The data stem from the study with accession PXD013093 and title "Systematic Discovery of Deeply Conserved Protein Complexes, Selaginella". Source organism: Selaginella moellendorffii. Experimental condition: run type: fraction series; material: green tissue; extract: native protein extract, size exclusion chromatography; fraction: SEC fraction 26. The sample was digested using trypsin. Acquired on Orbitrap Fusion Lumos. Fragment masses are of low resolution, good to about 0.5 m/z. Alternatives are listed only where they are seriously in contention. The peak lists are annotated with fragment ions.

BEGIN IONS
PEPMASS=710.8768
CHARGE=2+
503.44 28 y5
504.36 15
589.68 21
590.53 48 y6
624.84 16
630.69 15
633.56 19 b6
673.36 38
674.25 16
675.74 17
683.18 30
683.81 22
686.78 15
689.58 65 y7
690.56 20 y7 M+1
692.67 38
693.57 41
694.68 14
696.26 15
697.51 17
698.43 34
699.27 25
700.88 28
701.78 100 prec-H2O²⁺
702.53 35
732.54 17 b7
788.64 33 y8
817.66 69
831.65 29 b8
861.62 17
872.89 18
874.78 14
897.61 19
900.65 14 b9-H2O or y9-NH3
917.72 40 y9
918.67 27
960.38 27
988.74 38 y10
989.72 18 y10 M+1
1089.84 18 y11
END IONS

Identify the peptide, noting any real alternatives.
SPFTAEVVSGASLR
Reliability: near certain, 99%

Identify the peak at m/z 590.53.
The peak at m/z 590.53 is y6: the last 6 residues (SGASLR), charge 1+.